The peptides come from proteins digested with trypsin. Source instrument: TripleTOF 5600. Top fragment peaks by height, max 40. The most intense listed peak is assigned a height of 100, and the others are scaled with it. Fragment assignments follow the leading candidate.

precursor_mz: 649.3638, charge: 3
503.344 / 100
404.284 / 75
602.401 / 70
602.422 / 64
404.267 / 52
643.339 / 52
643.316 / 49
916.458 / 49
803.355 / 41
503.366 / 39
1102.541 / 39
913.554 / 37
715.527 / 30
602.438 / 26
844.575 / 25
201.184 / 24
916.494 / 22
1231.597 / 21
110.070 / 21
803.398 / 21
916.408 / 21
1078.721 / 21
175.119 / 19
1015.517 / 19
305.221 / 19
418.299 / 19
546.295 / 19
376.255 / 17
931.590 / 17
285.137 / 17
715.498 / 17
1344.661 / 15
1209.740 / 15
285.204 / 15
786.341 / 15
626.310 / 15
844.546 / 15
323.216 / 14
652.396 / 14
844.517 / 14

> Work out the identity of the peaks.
{"503.344": "b2", "404.284": "b1", "602.422": "b3", "643.339": "y5", "916.458": "y7", "803.355": "y6", "1102.541": "y9", "913.554": "b6-H2O", "1231.597": "y10", "110.070": "immonium H", "175.119": "y1", "1015.517": "y8", "931.590": "b6", "285.137": "internal-HF", "715.498": "b4", "1344.661": "y11", "786.341": "y6-NH3", "626.310": "y5-NH3", "844.546": "b5"}

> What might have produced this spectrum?
#1 (itraq8)-VVVIESVLC(cam)PSHFR, very high

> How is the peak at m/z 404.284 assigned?
m/z 404.284 represents b1, namely the first residue (V), charge 1+.

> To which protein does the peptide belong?
Actin related protein 10 (ACTR10, A0ABI7XXD6), residues 89 to 102.